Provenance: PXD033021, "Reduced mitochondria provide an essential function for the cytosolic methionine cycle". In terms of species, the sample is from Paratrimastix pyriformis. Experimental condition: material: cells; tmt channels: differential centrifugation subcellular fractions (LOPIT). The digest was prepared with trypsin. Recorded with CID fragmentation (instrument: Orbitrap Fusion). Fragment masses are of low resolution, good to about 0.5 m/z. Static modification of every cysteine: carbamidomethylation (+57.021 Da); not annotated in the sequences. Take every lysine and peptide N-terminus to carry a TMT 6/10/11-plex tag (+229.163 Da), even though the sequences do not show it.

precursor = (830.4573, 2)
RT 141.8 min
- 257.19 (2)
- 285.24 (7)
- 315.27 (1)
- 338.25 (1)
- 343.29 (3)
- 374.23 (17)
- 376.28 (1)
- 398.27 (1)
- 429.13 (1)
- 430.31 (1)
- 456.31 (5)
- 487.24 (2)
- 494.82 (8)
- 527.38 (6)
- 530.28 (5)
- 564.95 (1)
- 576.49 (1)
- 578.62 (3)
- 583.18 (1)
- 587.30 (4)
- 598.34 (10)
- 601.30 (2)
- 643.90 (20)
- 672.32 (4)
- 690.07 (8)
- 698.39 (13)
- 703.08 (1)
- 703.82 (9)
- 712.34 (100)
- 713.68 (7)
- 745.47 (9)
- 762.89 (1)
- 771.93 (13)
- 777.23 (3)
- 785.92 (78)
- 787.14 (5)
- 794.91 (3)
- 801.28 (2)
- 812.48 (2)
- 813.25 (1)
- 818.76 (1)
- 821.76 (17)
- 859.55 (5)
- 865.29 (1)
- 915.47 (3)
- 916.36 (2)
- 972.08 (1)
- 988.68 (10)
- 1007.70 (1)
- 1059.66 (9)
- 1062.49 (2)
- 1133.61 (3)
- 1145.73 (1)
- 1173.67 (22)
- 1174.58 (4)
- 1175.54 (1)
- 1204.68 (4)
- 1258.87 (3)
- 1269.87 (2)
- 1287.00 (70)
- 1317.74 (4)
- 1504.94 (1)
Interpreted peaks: 374.23 -> y3 +HFA, 487.24 -> y4 +I, 601.30 -> y5 +N, 672.32 -> y6 +A, 915.47 -> y8 +NE, 1062.49 -> y9 +F, 1133.61 -> y10 +A, 1204.68 -> y11 +A, 1317.74 -> y12 +L, 343.29 -> b1 +L, 456.31 -> b2 +L, 527.38 -> b3 +A, 598.34 -> b4 +A, 745.47 -> b5 +F, 859.55 -> b6 +N, 988.68 -> b7 +E, 1059.66 -> b8 +A, 1173.67 -> b9 +N, 1287.00 -> b10 +I, 712.34 -> b11 2+ +H, 785.92 -> b12 2+ +F, 315.27 -> a1, 821.76 -> precursor-H2O 2+, 916.36 -> y8 M+1, 1174.58 -> b9 M+1
Call: LLAAFNEANIHFA - 99%
Modified residues: only the fixed ones; Precursor error: +1.0 ppm; Matched intensity: 74%; Backbone bonds with an ion: 12 of 12; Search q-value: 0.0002; Protein: rRNA adenine N(6)-methyltransferase (PAPYR_1682, A0ABQ8UT21); Taxon: Paratrimastix pyriformis; Residues the ladder does not order: none